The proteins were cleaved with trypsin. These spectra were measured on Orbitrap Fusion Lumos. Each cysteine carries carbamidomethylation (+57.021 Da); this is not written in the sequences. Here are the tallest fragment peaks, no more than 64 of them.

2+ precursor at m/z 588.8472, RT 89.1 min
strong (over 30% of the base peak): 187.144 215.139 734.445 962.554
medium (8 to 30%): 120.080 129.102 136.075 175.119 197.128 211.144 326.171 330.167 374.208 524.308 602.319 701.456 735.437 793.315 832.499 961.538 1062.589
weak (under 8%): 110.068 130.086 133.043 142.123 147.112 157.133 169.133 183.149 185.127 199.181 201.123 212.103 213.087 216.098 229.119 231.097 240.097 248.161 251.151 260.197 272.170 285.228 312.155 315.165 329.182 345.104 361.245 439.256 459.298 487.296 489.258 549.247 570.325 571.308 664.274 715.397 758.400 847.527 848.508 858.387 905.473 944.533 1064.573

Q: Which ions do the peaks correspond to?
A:
| m/z | ion |
|---|---|
| 147.11 | y1+ +K |
| 248.16 | y2+ +T |
| 361.25 | y3+ +I |
| 524.31 | y4+ +Y |
| 734.45 | y6+ +PI |
| 847.53 | y7+ +L |
| 962.55 | y8+ +D |
| 215.14 | b2+ +TL |
| 330.17 | b3+ +D |
| 129.10 | y1-H2O+ |
| 130.09 | y1-NH3+ |
| 197.13 | b2-H2O+ |
| 312.16 | b3-H2O+ |
| 187.14 | a2+ |
| 183.15 | int(LP-CO) |
| 201.12 | int(LD-CO) |
| 211.14 | int(LP) |
| 229.12 | int(LD) |
| 326.17 | int(DLP) |
| 374.21 | int(PIY) |
| 439.26 | int(LDLP) |
| 136.08 | imm(Y) |

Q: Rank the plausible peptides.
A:
- TLDLPIYITK (99%)

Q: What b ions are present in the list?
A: b2 and b3.

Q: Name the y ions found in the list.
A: y1, y2, y3, y4, y6, y7 and y8.

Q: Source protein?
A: Coatomer subunit alpha (g.24766, A0A1B6F2D3, Cuerna arida), residues 566 to 575.